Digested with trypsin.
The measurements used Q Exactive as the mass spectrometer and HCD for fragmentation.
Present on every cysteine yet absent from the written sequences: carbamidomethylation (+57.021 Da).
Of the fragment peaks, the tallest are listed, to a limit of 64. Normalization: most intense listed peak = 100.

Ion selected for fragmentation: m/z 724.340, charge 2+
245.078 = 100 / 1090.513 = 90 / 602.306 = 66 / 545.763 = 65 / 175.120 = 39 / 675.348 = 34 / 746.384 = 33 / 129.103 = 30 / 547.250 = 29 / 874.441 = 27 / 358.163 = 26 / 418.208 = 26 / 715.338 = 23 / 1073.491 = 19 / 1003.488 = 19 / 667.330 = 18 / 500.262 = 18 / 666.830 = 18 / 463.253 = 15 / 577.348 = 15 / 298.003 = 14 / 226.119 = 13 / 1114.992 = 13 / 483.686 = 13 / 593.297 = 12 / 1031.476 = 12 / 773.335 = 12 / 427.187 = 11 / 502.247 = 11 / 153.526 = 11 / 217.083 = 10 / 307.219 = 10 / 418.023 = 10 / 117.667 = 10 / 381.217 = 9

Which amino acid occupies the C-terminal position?
Residue: arginine (R).

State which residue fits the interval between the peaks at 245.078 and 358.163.
Between the peaks lies a gap of 113.085, matching leucine or isoleucine (L/I), for which the residue mass is 113.084.

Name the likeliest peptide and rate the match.
DEISEQAKENER
Reliability: 99%

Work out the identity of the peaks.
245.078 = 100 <b2> / 1090.513 = 90 <y9> / 602.306 = 66 <y10 2+> / 545.763 = 65 <y9 2+> / 175.120 = 39 <y1> / 675.348 = 34 <y5> / 746.384 = 33 <y6> / 129.103 = 30 <?> / 547.250 = 29 <y4> / 874.441 = 27 <y7> / 358.163 = 26 <b3> / 418.208 = 26 <y3> / 715.338 = 23 <precursor-H2O 2+> / 1073.491 = 19 <y9-NH3> / 1003.488 = 19 <y8> / 667.330 = 18 <y11 2+ isotope> / 500.262 = 18 <?> / 666.830 = 18 <y11 2+> / 463.253 = 15 <?> / 577.348 = 15 <?> / 298.003 = 14 <?> / 226.119 = 13 <?> / 1114.992 = 13 <?> / 483.686 = 13 <?> / 593.297 = 12 <y10-H2O 2+> / 1031.476 = 12 <?> / 773.335 = 12 <b7> / 427.187 = 11 <b4-H2O> / 502.247 = 11 <y8 2+> / 153.526 = 11 <?> / 217.083 = 10 <a2> / 307.219 = 10 <?> / 418.023 = 10 <?> / 117.667 = 10 <?> / 381.217 = 9 <?>

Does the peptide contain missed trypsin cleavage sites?
1 missed, following K8.

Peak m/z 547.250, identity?
The peak at m/z 547.250 is y4: the last 4 residues (ENER), charge 1+.

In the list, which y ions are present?
y1, y3, y4, y5, y6, y7, y8, y9, y10 and y11.